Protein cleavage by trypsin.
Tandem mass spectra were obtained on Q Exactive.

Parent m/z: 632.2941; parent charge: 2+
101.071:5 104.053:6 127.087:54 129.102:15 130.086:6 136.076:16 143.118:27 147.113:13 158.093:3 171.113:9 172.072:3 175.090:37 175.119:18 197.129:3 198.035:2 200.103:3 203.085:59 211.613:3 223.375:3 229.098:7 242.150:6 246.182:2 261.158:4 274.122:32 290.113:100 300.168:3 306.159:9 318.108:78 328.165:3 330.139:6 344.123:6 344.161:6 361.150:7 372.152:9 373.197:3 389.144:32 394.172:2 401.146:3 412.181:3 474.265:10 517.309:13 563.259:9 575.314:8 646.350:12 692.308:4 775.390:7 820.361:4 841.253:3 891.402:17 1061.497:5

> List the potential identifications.
AMAVAQEQEMR
P(correct): 99%
Alternative assignments: none found

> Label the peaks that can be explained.
175.119 (y1) | 306.159 (y2) | 563.259 (y4) | 692.308 (y5) | 820.361 (y6) | 891.402 (y7) | 1061.497 (y9) | 203.085 (b2) | 274.122 (b3) | 158.093 (y1-NH3) | 175.090 (a2) | 242.150 (internal AVA) | 101.071 (Q immonium) | 104.053 (M immonium)

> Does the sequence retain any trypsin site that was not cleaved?
Count: 0.

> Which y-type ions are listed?
y1, y2, y4, y5, y6, y7 and y9.

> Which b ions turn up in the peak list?
b2 and b3.